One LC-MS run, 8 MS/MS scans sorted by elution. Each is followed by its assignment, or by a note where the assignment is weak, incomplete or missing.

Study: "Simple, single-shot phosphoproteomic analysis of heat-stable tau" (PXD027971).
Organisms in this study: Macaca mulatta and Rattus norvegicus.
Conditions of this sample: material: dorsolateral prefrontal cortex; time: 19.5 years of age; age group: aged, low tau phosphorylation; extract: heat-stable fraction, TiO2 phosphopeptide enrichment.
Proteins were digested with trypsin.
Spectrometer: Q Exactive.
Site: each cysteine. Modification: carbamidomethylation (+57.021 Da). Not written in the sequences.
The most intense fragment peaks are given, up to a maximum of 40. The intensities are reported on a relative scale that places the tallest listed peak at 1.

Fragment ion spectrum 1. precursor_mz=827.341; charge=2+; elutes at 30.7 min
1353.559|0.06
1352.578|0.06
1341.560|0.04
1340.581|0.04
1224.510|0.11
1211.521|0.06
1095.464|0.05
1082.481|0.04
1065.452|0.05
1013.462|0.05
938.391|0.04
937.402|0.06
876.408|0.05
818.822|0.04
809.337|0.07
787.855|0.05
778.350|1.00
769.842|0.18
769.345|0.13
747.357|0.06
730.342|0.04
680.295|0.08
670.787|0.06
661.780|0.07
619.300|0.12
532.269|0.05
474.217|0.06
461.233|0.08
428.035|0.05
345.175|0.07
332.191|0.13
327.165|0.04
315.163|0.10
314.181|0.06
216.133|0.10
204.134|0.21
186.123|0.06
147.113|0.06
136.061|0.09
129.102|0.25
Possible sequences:
1) SKEES(+79.97)HEQSAEQGK, 99%
Assignments:
| m/z | ion |
|---|---|
| 778.350 | precursor-H3PO4 2+ |
| 129.102 | y1-H2O |
| 204.134 | y2 |
| 332.191 | y3 |
| 619.300 | y6 |
| 1224.510 | b11-H3PO4 |
| 216.133 | b2 |
| 315.163 | y3-NH3 |
| 461.233 | y4 |
| 680.295 | b6-H3PO4 |
| 345.175 | b3 |
| 809.337 | b7-H3PO4 |
| 474.217 | b4 |
| 937.402 | b8-H3PO4 |
| 314.181 | y3-H2O |
| 747.357 | y7 |
| 186.123 | y2-H2O |
| 1211.521 | y11-H3PO4 |
| 1352.578 | b12-H3PO4 |
| 147.113 | y1 |
| 670.787 | y12-H3PO4 2+ |
| 876.408 | y8 |
| 1095.464 | b10-H3PO4 |
| 1013.462 | y9 |
| 532.269 | y5 |
| 818.822 | precursor-NH3 2+ |
| 730.342 | y7-NH3 |
| 1082.481 | y10-H3PO4 |
| 327.165 | b3-H2O |

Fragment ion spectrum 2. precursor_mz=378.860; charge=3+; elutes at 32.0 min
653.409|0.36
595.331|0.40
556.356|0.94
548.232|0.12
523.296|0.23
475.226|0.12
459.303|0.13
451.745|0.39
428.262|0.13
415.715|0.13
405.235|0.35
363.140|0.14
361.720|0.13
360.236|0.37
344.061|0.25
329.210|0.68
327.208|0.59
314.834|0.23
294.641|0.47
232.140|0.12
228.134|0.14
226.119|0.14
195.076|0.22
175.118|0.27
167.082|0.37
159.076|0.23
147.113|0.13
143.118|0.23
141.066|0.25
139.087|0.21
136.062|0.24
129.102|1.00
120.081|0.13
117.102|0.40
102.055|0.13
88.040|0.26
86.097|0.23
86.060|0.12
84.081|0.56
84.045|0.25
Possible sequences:
1) VQSS(+79.97)PPVGRK, 95%
Assignments:
| m/z | ion |
|---|---|
| 129.102 | y1-H2O |
| 556.356 | y5 |
| 327.208 | y6 2+ |
| 84.081 | imm(K-NH3) |
| 360.236 | y3 |
| 653.409 | y6 |
| 405.235 | y8-H3PO4 2+ |
| 84.045 | imm(Q-NH3) |
| 228.134 | b2 |
| 459.303 | y4 |
| 147.113 | y1 |
| 361.720 | y7-H3PO4 2+ |

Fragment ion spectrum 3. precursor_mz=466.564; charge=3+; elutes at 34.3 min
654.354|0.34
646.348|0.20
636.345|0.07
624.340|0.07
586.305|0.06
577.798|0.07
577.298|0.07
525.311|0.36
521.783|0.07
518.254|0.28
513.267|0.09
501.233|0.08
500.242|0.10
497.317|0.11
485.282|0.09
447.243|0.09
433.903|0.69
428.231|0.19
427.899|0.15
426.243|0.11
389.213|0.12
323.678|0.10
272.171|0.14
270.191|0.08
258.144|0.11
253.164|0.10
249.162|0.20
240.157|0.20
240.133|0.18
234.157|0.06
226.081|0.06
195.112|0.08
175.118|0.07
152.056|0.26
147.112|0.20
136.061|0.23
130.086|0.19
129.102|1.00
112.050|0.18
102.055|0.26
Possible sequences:
1) IRSS(+79.97)VEKENQK, 65%
2) IRS(+79.97)SVEKENQK, 30%
The doubt is over which residue is modified.
Assignments (top candidate):
| m/z | ion |
|---|---|
| 129.102 | y1-H2O |
| 433.903 | precursor-H3PO4 3+ |
| 525.311 | b5-H3PO4 |
| 654.354 | b6-H3PO4 |
| 518.254 | y4 |
| 102.055 | imm(E) |
| 646.348 | y5 |
| 147.112 | y1 |
| 130.086 | y1-NH3 |
| 389.213 | y3 |
| 426.243 | b4-H3PO4 |
| 258.144 | y2-NH3 |
| 253.164 | b2-NH3 |
| 323.678 | y5 2+ |
| 500.242 | y4-H2O |
| 513.267 | b9-H3PO4 2+ |
| 195.112 | y3 2+ |
| 501.233 | y4-NH3 |
| 270.191 | b2 |
| 577.798 | b10-H3PO4 2+ 13C |
| 577.298 | b10-H3PO4 2+ |

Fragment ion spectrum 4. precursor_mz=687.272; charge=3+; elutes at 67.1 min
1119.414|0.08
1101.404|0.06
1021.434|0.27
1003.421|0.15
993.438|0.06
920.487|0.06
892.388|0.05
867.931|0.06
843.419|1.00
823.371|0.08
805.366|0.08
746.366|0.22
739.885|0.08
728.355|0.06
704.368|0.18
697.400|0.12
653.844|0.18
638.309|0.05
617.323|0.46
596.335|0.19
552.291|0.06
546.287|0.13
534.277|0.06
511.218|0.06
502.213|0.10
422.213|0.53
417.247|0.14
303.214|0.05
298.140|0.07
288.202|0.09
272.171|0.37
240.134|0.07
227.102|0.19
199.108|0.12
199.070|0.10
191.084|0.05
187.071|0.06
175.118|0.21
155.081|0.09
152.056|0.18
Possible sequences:
1) GRGPPSS(+79.97)SDS(+79.97)EPEAELER, 45%
2) GRGPPSSS(+79.97)DS(+79.97)EPEAELER, 35%
3) GRGPPS(+79.97)SSDS(+79.97)EPEAELER, 5%
4) something unlisted, 15%
The doubt is over which residue is modified.
Assignments (top candidate):
| m/z | ion |
|---|---|
| 843.419 | y7 |
| 422.213 | y7 2+ |
| 617.323 | y5 |
| 746.366 | y6 |
| 175.118 | y1 |
| 227.102 | internal EP |
| 417.247 | y3 |
| 546.287 | y4 |
| 199.108 | internal EP-CO |
| 155.081 | internal GP |
| 1119.414 | b11-H3PO4 |
| 823.371 | b9-H3PO4 |
| 298.140 | internal PEA |
| 728.355 | y6-H2O |
| 552.291 | b6 |
| 534.277 | b6-H2O |

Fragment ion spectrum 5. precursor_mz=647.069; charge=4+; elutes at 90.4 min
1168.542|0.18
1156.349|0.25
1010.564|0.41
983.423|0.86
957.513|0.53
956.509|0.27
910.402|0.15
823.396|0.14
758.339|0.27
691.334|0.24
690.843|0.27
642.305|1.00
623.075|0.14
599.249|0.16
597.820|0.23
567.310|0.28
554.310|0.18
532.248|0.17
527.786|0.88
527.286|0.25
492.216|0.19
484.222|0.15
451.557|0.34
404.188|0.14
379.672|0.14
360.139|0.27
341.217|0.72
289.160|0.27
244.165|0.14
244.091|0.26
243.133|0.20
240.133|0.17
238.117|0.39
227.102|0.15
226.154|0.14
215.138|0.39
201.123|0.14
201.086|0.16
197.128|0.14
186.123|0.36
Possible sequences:
1) RAASSDQLRDNS(+79.97)PPPAFKPEPPK, 30%
2) RAASS(+79.97)DQLRDNSPPPAFKPEPPK, 30%
3) RAAS(+79.97)SDQLRDNSPPPAFKPEPPK, 30%
The doubt is over which residue is modified.
Assignments (top candidate):
| m/z | ion |
|---|---|
| 642.305 | b12-H3PO4 2+ |
| 341.217 | y3 |
| 1010.564 | y9 |
| 567.310 | y5 |
| 554.310 | y10 2+ |
| 823.396 | b16-H3PO4 2+ |
| 226.154 | y2-H2O |
| 244.165 | y2 |

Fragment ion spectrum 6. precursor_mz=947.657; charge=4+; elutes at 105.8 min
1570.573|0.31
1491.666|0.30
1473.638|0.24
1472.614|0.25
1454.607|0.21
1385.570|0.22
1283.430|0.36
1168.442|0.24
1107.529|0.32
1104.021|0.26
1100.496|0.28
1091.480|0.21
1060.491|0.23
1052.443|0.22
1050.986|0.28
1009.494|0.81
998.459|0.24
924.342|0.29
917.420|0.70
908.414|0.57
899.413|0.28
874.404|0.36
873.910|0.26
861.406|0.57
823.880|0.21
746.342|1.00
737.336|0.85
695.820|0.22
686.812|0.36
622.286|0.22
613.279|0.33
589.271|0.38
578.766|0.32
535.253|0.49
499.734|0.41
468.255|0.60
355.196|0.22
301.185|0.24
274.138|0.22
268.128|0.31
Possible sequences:
1) SRGEGSSSLHASSFTPGTSPTSVSSLDEDSDSS(+79.97)PSHK, 65%
2) SRGEGSSSLHASSFTPGTSPTSVSSLDEDSDS(+79.97)SPSHK, 15%
3) SRGEGSSSLHASSFTPGTSPTSVSSLDEDS(+79.97)DSSPSHK, 5%
The doubt is over which residue is modified.
Assignments (top candidate):
| m/z | ion |
|---|---|
| 746.342 | b15 2+ |
| 737.336 | b15-H2O 2+ |
| 917.420 | b19 2+ |
| 468.255 | y4 |
| 861.406 | b9 |
| 908.414 | b19-H2O 2+ |
| 535.253 | b11 2+ |
| 499.734 | b10 2+ |
| 1283.430 | y11 |
| 686.812 | b14-H2O 2+ |
| 613.279 | b13-H2O 2+ |
| 578.766 | b12 2+ |
| 1570.573 | y14 |
| 1491.666 | b15 |
| 924.342 | y8 |
| 1050.986 | b22-H2O 2+ |
| 1100.496 | b23-H2O 2+ |
| 873.910 | b18 2+ |
| 1472.614 | y14-H3PO4 |
| 998.459 | b10 |
| 695.820 | b14 2+ |
| 274.138 | internal SVS |
| 1385.570 | y13-H3PO4 |
| 622.286 | b13 2+ |

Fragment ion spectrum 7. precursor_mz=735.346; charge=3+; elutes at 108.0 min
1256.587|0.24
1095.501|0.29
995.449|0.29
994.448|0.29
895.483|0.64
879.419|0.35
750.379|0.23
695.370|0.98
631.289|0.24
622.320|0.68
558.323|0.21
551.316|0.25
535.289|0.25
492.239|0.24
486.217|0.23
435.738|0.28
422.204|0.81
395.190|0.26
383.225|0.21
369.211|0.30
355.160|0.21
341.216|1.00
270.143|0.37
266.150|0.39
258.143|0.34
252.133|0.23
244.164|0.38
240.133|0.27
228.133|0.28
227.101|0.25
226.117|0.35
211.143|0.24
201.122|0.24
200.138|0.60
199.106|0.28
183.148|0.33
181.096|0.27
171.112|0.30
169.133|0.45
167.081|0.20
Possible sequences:
1) LPTAVSLYS(+79.97)PTDEQSIM(+15.99)QK, 90%
Assignments:
| m/z | ion |
|---|---|
| 422.204 | y3 |
| 622.320 | y5 |
| 270.143 | internal PTA |
| 879.419 | y7 |
| 258.143 | y2-NH3 |
| 183.148 | a2 |
| 369.211 | internal PTAV |
| 1095.501 | y9 |
| 995.449 | y8 13C |
| 994.448 | y8 |
| 535.289 | y4 |
| 551.316 | b6-H2O |
| 631.289 | y11-H3PO4 2+ |
| 211.143 | b2 |
| 750.379 | y6 |
| 252.133 | internal PTA-H2O |
| 383.225 | b4 |
| 558.323 | y5-CH4SO |

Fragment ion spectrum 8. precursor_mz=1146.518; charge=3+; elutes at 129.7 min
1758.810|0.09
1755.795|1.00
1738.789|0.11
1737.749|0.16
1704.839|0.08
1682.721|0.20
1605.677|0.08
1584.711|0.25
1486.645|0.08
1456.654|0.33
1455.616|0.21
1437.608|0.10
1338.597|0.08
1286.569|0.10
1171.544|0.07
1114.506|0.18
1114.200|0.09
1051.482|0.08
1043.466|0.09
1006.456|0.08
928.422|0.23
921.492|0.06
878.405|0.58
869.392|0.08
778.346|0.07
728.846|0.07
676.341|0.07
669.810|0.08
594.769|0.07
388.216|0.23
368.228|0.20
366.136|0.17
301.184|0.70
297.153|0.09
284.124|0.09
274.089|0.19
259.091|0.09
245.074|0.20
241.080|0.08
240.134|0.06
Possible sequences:
1) VKAS(+79.97)PITNDGEDEFVPSDGLDKDEYTFSPGK, 90%
Assignments:
| m/z | ion |
|---|---|
| 1755.795 | y16 |
| 301.184 | y3 |
| 878.405 | y16 2+ |
| 928.422 | y8 |
| 388.216 | y4 |
| 1682.721 | b15 |
| 245.074 | internal ED |
| 368.228 | b4-H3PO4 |
| 1114.506 | y20-H2O 2+ |
| 1738.789 | y16-NH3 |
| 1286.569 | y11 |
| 1043.466 | y9 |
| 1006.456 | b9 |
| 669.810 | b13-H3PO4 2+ |
| 1486.645 | y27 2+ |
| 1338.597 | b13-H3PO4 |
| 1605.677 | y29 2+ |
| 869.392 | y16-H2O 2+ |
| 1171.544 | y10 |
| 728.846 | y13 2+ |
| 676.341 | b6 |